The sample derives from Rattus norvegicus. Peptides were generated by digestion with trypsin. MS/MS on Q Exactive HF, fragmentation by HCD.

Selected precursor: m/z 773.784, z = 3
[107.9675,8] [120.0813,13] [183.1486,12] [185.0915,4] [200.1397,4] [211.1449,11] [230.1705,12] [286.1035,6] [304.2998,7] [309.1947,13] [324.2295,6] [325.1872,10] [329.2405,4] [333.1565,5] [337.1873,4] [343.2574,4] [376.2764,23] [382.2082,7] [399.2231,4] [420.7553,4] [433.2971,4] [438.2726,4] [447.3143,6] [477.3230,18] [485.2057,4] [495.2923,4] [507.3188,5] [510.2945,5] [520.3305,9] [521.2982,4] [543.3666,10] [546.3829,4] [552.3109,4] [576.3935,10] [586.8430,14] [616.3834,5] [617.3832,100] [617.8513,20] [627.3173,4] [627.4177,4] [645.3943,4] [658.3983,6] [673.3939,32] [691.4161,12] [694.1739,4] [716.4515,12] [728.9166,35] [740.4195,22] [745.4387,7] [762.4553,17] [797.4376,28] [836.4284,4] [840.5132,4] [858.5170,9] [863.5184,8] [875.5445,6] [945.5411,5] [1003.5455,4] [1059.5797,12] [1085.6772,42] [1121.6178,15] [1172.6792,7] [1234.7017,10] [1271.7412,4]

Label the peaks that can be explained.
617.3832 y4, 376.2764 y1, 309.1947 y4^2+, 120.0813 imm F, 230.1705 intact tag, 1059.5797 b8, 716.4515 y5, 543.3666 b3, 858.5170 b6, 520.3305 y3, 863.5184 y6, 1172.6792 b9, 745.4387 b5, 658.3983 b4, 333.1565 int NAF, 945.5411 b7, 433.2971 y2, 1271.7412 b10, 840.5132 b6-H2O

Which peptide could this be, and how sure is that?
{"[+229.1629]-TLVN[+0.9840]SISNLVNAFVPSGK[+229.1629]": "secure, 99%"}

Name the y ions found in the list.
y1, y2, y3, y4, y5 and y6.